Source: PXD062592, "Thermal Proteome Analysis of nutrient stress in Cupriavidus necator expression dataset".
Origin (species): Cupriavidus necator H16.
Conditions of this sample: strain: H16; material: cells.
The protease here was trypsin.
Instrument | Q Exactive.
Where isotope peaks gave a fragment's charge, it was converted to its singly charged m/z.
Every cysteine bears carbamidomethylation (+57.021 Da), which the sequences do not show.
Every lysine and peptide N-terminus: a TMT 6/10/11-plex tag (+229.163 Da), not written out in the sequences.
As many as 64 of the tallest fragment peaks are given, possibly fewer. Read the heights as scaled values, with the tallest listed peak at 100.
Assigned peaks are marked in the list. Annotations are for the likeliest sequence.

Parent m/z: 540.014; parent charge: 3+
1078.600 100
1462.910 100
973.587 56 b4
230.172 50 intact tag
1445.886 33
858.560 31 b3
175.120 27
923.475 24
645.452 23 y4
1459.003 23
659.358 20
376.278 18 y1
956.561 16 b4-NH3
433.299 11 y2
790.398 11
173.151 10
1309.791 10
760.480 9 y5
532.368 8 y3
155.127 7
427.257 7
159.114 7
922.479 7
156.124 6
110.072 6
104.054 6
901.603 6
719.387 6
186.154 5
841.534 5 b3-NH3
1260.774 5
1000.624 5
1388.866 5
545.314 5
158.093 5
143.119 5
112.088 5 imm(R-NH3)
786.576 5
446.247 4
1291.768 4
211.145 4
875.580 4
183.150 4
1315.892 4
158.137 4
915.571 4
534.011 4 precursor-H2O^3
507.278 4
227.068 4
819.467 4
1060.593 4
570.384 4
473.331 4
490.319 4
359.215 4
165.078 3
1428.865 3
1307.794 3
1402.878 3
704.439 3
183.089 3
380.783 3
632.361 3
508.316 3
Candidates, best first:
  RKDDIVGK (confidence 0.99)
Formula: C63[13C]12H131N16[15N]3O19; Source protein: Dihydrolipoyl dehydrogenase (odhL, P52992); Protein's organism: Cupriavidus necator